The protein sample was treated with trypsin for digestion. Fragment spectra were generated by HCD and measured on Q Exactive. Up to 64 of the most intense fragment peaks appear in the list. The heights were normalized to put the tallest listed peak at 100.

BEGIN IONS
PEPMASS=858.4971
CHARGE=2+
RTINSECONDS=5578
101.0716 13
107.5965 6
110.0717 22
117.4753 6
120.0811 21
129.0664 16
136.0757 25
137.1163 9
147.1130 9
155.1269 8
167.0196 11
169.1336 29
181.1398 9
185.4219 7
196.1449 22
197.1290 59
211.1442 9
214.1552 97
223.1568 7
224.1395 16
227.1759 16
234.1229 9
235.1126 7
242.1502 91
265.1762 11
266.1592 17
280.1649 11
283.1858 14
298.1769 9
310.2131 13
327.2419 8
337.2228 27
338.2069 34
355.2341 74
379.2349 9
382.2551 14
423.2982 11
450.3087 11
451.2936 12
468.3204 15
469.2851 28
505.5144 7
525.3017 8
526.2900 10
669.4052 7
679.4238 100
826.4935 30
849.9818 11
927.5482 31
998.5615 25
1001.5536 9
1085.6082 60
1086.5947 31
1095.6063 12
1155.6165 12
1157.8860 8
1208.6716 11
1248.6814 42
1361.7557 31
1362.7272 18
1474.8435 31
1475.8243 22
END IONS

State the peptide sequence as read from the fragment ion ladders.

Precursor record: m/z 858.4971 | charge 2+ | neutral mass 1714.980 Da.

Take water plus a proton (19.018) as the start and read the y series from the C-terminus:
y1 155.1269: +136.1091 = K(+8.01)
y2 283.1858: +128.0589 = Q
y3 382.2551: +99.0693 = V
y4 469.2851: +87.0300 = S
y6 679.4238: +210.1387 = a gap that may be L/I + P (this step gives no order)
y7 826.4935: +147.0697 = F
y8 927.5482: +101.0547 = T
y10 1085.6082: +158.0600 = a gap that may be A + S, or G + T (this step gives no order)
y11 1248.6814: +163.0732 = Y
y12 1361.7557: +113.0743 = L/I
y13 1474.8435: +113.0878 = L/I
Remainder from the last y ion to MH+: 241.14 = a gap that may be L/I + Q (this step gives no order)

Start at 1.007 (a proton) and follow the b series from the N-terminus:
b2 242.1502: +241.1429 = a gap that may be L/I + Q (this step gives no order)
b3 355.2341: +113.0839 = L/I
b4 468.3204: +113.0863 = L/I

So far the sequence reads <241.1429>LLY<158.0600>TF<210.1387>SVQK(+8.01), with masses in place of the unread parts. L stands for leucine or isoleucine, which have the same mass.

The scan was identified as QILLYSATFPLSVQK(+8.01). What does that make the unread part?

QI accounts for the 241.1429 gap (calc. 241.143).
SA accounts for the 158.0600 gap (calc. 158.069).
PL accounts for the 210.1387 gap (calc. 210.137).
Its calculated mass is 1714.975 Da, and the precursor gives 1714.980.

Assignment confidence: almost certain, 99%
Assigned peaks:
ion	m/z
a1	101.07
imm F	120.08
imm Y	136.08
y1-H2O	137.12
y1	155.13
int. PL	211.14
a2	214.16
b2-H2O	224.14
int. IL	227.18
b2	242.15
y2-H2O	265.18
y2-NH3	266.16
int. PLS-H2O	280.16
y2	283.19
int. PLS	298.18
a3	327.24
b3-H2O	337.22
b3-NH3	338.21
b3	355.23
y3	382.26
b4-H2O	450.31
b4-NH3	451.29
b4	468.32
y4	469.29
int. PLSVQ	525.30
y6	679.42
y7	826.49
precursor-NH3++	849.98
y8	927.55
y10	1085.61
y11	1248.68
y12	1361.76
y13	1474.84